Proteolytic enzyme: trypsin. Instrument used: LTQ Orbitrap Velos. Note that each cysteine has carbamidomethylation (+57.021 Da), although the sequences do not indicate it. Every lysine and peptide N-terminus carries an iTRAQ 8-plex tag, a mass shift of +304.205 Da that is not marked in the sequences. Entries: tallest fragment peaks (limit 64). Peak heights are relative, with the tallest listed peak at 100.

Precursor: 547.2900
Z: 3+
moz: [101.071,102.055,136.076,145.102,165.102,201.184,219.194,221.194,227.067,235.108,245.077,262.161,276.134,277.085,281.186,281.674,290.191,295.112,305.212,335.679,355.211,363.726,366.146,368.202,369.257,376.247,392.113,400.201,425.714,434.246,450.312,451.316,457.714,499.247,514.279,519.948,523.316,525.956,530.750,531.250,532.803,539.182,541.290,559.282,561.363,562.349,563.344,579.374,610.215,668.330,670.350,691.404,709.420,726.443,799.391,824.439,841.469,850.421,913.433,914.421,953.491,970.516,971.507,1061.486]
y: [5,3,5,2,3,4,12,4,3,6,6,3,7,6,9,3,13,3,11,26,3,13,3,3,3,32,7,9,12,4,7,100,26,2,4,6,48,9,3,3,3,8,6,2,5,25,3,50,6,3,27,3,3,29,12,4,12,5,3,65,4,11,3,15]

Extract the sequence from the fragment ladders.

Taking the precursor at m/z 547.2900 with its charge of 3+, we get a neutral mass of 1638.848 Da.

Reading the y ions from the C-terminus, with water plus a proton (19.018) as the start:
y1 451.316: +432.298 = K(+304.21)
y2 579.374: +128.058 = Q
y3 726.443: +147.069 = F
y4 841.469: +115.026 = D
y5 970.516: +129.047 = E
Mass difference, last y ion to MH+: 669.34 = residues not identified by this step

b series, N-terminal end first, starting from the mass of a proton (1.007):
b1 376.247: +375.240 = A with the terminal +304.21
b2 523.316: +147.069 = F
b3 670.350: +147.034 = M(+15.99)
b4 799.391: +129.041 = E
b5 914.421: +115.030 = D
b6 1061.486: +147.065 = F
The whole peptide (MH+ - H2O) lies 560.36 above the last b ion, matching a gap consistent with K(+304.21) + Q

matched_peptide = AFM[+15.9949]EDFQK; calculated_mass = 1638.854 Da.

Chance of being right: 99%
Labelled peaks: 101.071: immonium Q, 102.055: immonium E, 227.067: ED-H2O internal, 245.077: ED internal, 276.134: FQ internal, 277.085: M[+15.9949]E internal, 281.674: y2-NH3++, 290.191: y2++, 295.112: FM[+15.9949] internal, 305.212: cleaved tag, 355.211: y3-NH3++, 363.726: y3++, 376.247: b1, 392.113: M[+15.9949]ED internal, 451.316: y1, 523.316: b2, 525.956: p-CH4SO+++, 539.182: FM[+15.9949]ED internal, 541.290: p-H2O+++, 559.282: y6++, 561.363: y2-H2O, 562.349: y2-NH3, 579.374: y2, 670.350: b3, 709.420: y3-NH3, 726.443: y3, 799.391: b4, 824.439: y4-NH3, 841.469: y4, 850.421: b5-CH4SO, 914.421: b5, 953.491: y5-NH3, 970.516: y5, 1061.486: b6